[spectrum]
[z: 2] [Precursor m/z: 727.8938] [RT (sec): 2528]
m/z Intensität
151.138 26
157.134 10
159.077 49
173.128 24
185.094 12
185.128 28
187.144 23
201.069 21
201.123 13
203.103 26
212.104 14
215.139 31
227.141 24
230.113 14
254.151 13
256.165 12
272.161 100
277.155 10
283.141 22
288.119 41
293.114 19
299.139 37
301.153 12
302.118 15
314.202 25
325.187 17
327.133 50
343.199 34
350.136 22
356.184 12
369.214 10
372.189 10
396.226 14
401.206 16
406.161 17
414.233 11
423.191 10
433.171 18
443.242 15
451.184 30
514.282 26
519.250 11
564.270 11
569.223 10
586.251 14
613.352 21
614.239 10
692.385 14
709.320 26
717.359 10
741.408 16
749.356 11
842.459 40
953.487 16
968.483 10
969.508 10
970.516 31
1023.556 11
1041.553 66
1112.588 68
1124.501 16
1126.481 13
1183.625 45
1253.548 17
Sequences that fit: {"SALAAAQTQVAEYK(+4.03)": "99%"}
Modifications: a SILAC label on K14
Theoretical neutral mass: 1453.7715 Da
Explained intensity: 54%
Bonds covered: 12 of 13
From protein: Golgi integral membrane protein 4 (GOLIM4, O00461)
Residues whose order the peaks leave open: S1-A2
Fragment assignments:
y1 151.138
y2 314.202
y3 443.242
y4 514.282
y5 613.352
y6 741.408
y7 842.459
y8 970.516
y9 1041.553
y10 1112.588
y11 1183.625
b2 159.077
b3 272.161
b4 343.199
b5 414.233
y8-NH3 953.487
b3-H2O 254.151
b4-H2O 325.187
b5-H2O 396.226
int. AL-CO 157.134
int. AL 185.128
int. QT-H2O 212.104
int. QT 230.113
int. ALA 256.165
int. AQT-H2O 283.141
int. EY 293.114
int. AQT 301.153
int. AAQT 372.189

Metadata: Derived from Homo sapiens. Recorded for this sample: strain: HAP1; material: cells; dose: 5 µM; time: 4 hours; extract: diGly (ubiquitin remnant) peptide enrichment. The peptides come from proteins digested with trypsin. Spectra were recorded on Q Exactive Plus using HCD fragmentation.